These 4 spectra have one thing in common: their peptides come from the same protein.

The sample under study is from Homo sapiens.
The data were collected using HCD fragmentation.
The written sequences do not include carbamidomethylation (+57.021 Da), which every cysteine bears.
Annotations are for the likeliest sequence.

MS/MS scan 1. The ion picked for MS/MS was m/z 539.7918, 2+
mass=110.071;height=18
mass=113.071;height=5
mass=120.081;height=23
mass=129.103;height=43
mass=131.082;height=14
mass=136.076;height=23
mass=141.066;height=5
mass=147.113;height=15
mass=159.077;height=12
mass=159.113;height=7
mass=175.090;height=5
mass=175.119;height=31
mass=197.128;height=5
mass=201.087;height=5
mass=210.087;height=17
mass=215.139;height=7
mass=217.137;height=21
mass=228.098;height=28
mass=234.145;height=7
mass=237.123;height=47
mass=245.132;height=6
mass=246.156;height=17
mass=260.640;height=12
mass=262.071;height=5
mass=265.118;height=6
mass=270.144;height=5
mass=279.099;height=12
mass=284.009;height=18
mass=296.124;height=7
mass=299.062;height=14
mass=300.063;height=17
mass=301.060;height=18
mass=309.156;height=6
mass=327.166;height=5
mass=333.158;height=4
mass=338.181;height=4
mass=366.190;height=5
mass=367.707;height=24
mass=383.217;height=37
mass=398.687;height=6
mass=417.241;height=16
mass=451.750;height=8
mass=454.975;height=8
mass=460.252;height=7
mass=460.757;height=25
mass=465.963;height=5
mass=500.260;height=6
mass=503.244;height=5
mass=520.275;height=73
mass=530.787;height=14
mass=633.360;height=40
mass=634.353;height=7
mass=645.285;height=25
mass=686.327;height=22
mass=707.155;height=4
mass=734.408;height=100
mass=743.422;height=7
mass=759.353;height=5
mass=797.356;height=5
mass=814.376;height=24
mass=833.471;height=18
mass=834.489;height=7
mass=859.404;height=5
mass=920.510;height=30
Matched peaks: 175.119 y(1) +R | 246.156 y(2) +A | 383.217 y(3) +H | 520.275 y(4) +H | 633.360 y(5) +L | 734.408 y(6) +T | 367.707 y(6)^2 | 833.471 y(7) +V | 417.241 y(7)^2 | 920.510 y(8) +S | 460.757 y(8)^2 | 159.077 b(2) +GT | 366.190 y(3)-17 | 503.244 y(4)-17 | 451.750 y(8)-18^2 | 141.066 b(2)-18 | 228.098 b(3)-18 | 327.166 b(4)-18 | 131.082 a(2) | 530.787 prec-18^2 | 197.128 TL-18 internal | 215.139 TL internal | 110.071 imm. H
First choice: GTSVTLHHAR
Estimated probability: 99%
Could also be: none close

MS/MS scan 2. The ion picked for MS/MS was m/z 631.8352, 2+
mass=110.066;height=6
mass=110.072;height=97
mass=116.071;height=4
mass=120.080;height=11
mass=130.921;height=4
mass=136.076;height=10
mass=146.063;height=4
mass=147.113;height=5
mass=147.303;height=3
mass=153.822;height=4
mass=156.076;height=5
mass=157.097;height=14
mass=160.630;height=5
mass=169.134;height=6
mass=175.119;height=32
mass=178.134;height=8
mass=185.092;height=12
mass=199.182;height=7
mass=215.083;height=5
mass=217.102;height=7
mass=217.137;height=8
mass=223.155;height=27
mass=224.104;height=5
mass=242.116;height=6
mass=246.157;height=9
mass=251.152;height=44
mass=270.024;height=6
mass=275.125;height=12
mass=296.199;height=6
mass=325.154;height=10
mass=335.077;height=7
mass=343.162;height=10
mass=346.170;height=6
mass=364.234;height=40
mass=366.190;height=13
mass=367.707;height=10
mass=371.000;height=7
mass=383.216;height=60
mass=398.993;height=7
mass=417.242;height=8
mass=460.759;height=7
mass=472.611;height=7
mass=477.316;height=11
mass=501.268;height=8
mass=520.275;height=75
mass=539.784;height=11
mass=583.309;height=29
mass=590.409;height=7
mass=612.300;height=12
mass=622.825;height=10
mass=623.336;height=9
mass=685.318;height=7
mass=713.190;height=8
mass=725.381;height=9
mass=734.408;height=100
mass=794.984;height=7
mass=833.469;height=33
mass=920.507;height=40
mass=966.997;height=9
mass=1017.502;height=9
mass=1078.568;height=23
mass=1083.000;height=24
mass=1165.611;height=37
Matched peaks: 175.119 y(1) +R | 246.157 y(2) +A | 383.216 y(3) +H | 520.275 y(4) +H | 734.408 y(6) +TL | 367.707 y(6)^2 | 833.469 y(7) +V | 417.242 y(7)^2 | 920.507 y(8) +S | 460.759 y(8)^2 | 1165.611 y(11) +SGT | 583.309 y(11)^2 | 185.092 b(2) +PS | 242.116 b(3) +G | 343.162 b(4) +T | 366.190 y(3)-17 | 224.104 b(3)-18 | 325.154 b(4)-18 | 612.300 b(7)-18 | 725.381 b(8)-18 | 157.097 a(2) | 622.825 prec-18^2 | 223.155 LH-28 internal | 251.152 LH internal | 275.125 HH internal | 110.072 imm. H
First choice: PSGTSVTLHHAR
Estimated probability: 99%
Could also be: none close

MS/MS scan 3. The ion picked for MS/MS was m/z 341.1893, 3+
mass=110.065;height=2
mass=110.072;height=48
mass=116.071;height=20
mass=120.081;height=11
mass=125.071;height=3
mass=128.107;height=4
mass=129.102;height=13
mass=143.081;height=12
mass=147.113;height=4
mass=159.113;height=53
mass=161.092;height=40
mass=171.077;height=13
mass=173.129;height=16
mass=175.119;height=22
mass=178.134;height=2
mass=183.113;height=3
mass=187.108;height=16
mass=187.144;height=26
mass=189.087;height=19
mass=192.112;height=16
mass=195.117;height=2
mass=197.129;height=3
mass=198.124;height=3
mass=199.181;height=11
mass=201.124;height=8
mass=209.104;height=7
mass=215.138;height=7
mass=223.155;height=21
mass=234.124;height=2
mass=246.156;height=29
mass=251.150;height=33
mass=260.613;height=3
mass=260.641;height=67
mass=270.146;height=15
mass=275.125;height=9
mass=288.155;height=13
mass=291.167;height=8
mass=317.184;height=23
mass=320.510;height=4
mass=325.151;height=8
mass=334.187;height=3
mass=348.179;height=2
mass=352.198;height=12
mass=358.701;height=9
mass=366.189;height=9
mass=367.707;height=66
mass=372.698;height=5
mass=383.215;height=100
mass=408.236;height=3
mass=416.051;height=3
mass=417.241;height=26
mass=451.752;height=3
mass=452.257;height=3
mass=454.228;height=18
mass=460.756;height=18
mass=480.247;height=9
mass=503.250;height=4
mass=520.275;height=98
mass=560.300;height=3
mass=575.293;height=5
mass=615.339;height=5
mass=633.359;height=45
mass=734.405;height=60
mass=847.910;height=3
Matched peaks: 175.119 y(1) +R | 246.156 y(2) +A | 383.215 y(3) +H | 192.112 y(3)^2 | 520.275 y(4) +H | 260.641 y(4)^2 | 633.359 y(5) +L | 317.184 y(5)^2 | 734.405 y(6) +T | 367.707 y(6)^2 | 417.241 y(7)^2 +V | 460.756 y(8)^2 +S | 189.087 b(2) +TS | 288.155 b(3) +V | 366.189 y(3)-17 | 503.250 y(4)-17 | 358.701 y(6)-18^2 | 408.236 y(7)-18^2 | 451.752 y(8)-18^2 | 171.077 b(2)-18 | 270.146 b(3)-18 | 161.092 a(2) | 159.113 SV-28 internal | 173.129 VT-28 internal | 183.113 VT-18 internal | 187.108 SV internal | 187.144 TL-28 internal | 197.129 TL-18 internal | 201.124 VT internal | 209.104 HA internal | 215.138 TL internal | 223.155 LH-28 internal | 251.150 LH internal | 275.125 HH internal | 334.187 TLH-18 internal | 352.198 TLH internal | 110.072 imm. H | 452.257 y(8)-18^2 M+1
First choice: TSVTLHHAR
Estimated probability: 99%
Could also be: none close

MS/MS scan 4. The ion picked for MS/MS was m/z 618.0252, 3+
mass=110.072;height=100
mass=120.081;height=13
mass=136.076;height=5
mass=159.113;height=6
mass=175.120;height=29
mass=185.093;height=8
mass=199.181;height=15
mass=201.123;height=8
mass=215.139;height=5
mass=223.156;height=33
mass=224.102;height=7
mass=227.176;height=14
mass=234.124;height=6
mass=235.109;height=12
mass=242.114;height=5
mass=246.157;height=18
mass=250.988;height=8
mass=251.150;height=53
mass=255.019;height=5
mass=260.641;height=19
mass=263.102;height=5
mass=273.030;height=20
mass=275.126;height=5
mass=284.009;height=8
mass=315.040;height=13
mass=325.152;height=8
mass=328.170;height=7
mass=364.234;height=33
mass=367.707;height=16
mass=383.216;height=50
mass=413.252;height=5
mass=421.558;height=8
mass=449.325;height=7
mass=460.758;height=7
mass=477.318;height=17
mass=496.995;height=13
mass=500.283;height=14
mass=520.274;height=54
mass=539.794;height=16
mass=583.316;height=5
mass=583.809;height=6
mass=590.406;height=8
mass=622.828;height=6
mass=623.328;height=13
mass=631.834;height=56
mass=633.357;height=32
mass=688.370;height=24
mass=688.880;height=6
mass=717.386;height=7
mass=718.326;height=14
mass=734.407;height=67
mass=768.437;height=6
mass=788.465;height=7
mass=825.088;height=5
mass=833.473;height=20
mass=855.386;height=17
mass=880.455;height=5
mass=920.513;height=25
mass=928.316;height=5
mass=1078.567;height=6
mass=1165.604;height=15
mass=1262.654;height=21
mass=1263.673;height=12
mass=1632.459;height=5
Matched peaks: 175.120 y(1) +R | 246.157 y(2) +A | 383.216 y(3) +H | 520.274 y(4) +H | 260.641 y(4)^2 | 633.357 y(5) +L | 734.407 y(6) +T | 367.707 y(6)^2 | 833.473 y(7) +V | 920.513 y(8) +S | 460.758 y(8)^2 | 1078.567 y(10) +GT | 539.794 y(10)^2 | 1165.604 y(11) +S | 583.316 y(11)^2 | 1262.654 y(12) +P | 631.834 y(12)^2 | 688.370 y(13)^2 +L | 227.176 b(2) +LL | 477.318 b(4) +LH | 590.406 b(5) +L | 717.386 y(6)-17 | 622.828 y(12)-18^2 | 623.328 y(12)-17^2 | 199.181 a(2) | 449.325 a(4) | 185.093 PS internal | 201.123 VT internal | 215.139 TL internal | 223.156 LH-28 internal | 224.102 PSG-18 internal | 242.114 PSG internal | 251.150 LH internal | 275.126 HH internal | 364.234 LLH internal | 110.072 imm. H
First choice: LLLHLPSGTSVTLHHAR
Estimated probability: 99%
Could also be: none close

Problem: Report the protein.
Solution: Surfactant-associated protein 2 (SFTA2, Q6UW10).

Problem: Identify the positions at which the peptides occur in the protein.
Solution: LLLHLPSGTSVTLHHAR (53-69), PSGTSVTLHHAR (58-69), GTSVTLHHAR (60-69), TSVTLHHAR (61-69).

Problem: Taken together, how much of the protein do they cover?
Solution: Residue count: 17 covered of 78 total (22%).